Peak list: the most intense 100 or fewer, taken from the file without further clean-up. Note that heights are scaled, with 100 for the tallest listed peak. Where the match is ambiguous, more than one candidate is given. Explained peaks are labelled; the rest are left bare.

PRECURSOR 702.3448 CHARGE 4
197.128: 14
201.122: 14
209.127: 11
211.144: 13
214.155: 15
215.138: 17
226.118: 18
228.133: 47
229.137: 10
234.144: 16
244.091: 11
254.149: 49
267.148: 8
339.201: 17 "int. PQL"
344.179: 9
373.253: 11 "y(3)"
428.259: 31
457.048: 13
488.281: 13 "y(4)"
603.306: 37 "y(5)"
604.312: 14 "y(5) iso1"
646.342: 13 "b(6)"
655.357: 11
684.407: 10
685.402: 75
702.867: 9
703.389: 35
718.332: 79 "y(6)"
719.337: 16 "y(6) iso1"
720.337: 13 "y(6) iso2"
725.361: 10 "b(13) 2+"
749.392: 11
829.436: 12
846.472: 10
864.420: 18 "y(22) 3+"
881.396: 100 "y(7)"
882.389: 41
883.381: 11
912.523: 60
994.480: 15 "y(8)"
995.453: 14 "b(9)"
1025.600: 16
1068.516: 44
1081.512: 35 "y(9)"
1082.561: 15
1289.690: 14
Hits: {"KSTESIC(mmts)SLTKPQLYSLYDDDVVR": "90%"}
Calculated monoisotopic mass: 2805.3565 Da
Mass error: -2.3 ppm
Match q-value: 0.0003
Source protein: Protein NSG2 (NSG2, P53898)
Taxon: Saccharomyces cerevisiae
Observed mass: 2805.350 Da

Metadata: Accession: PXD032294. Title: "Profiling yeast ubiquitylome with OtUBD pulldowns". The analysed material came from Saccharomyces cerevisiae. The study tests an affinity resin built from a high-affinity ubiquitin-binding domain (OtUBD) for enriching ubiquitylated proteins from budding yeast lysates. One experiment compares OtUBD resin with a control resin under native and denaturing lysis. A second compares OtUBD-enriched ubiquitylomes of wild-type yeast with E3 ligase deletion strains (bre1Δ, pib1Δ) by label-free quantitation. Conditions of this sample: material: whole cell lysate, affinity pulldown eluate; medium: YPD; time: mid-exponential phase. The digesting enzyme was trypsin. Note that the instrument was Q Exactive.